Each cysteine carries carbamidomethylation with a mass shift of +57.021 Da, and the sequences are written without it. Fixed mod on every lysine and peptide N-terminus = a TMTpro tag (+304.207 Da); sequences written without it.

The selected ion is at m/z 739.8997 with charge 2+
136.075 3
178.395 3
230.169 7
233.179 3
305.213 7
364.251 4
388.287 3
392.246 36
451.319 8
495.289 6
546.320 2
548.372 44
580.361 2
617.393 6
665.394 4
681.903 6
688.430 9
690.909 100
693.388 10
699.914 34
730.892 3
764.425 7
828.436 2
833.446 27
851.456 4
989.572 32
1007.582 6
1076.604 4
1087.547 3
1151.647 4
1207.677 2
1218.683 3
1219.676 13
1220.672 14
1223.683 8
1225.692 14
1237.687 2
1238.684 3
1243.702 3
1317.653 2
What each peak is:
451.319	y1
548.372	y2
1087.547	y7
392.246	b1
546.320	b3
693.388	b4
764.425	b5
617.393	y3-H3PO4
688.430	y4-H3PO4
989.572	y7-H3PO4
495.289	y7-H3PO4^2+
833.446	b6-H3PO4
364.251	a1
665.394	a4
690.909	prec-H3PO4^2+
730.892	prec-H2O^2+
305.213	intact tag
Proposed peptide: SPGFAS(ph)PK
Estimated probability: 0.99
Formula: C52[13C]14H106N11[15N]4O20P | Mass error: +1.4 ppm | Matched intensity: 68% | Bonds covered: 6 of 7 | Source protein: Nuclear pore complex protein Nup153 (NUP153, P49790) | Position in protein: 614-621 | Taxon: Homo sapiens

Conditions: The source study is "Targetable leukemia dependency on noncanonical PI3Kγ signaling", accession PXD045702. The sample is from Homo sapiens. The sample: extract: phosphopeptide enrichment (Fe-NTA). The digesting enzyme was trypsin. Fragmentation: HCD; instrument: Orbitrap Fusion Lumos.